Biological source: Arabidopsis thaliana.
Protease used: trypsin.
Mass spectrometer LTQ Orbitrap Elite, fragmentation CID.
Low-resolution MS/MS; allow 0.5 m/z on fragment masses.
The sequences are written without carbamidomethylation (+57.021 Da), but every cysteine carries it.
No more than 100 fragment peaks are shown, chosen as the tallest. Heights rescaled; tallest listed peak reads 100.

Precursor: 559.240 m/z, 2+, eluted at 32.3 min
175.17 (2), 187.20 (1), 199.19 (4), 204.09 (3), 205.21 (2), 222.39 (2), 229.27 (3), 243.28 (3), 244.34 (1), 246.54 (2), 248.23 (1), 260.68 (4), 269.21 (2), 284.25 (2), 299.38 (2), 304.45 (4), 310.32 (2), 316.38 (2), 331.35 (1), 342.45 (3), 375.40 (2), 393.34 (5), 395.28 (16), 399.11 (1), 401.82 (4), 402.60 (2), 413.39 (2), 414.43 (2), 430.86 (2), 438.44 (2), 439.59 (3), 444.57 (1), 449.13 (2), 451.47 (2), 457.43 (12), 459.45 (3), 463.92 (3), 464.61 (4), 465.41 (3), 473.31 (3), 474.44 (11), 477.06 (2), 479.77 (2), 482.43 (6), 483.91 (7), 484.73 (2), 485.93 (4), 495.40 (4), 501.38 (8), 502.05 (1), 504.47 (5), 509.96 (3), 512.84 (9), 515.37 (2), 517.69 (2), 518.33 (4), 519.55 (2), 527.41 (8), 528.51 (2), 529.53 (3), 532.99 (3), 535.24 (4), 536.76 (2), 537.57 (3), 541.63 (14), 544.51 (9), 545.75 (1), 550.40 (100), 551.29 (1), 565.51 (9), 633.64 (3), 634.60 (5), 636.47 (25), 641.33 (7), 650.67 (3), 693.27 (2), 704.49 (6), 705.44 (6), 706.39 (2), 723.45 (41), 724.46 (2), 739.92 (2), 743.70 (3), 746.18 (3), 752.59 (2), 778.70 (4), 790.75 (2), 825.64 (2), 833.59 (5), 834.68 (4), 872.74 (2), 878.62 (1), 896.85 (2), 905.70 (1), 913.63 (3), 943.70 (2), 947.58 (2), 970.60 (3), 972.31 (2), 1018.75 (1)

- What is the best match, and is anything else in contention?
  1) FGW[Trp->Kynurenin]SANM[Oxidation]ER, very likely, 90%

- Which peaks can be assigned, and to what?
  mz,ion
550.40,parent-H2O^2
723.45,y6
636.47,y5
395.28,b3
457.43,y7^2
565.51,y4
705.44,y6-H2O
482.43,b4
304.45,y2
913.63,y7
970.60,y8
724.46,y6 M+1

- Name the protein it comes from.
  Heat shock protein 90-5, chloroplastic (HSP90-5, Q9SIF2), residues 645 to 653 (shared; other genes: 11).

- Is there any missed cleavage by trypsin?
  Zero.

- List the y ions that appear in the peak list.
  y2, y4, y5, y6, y7 and y8.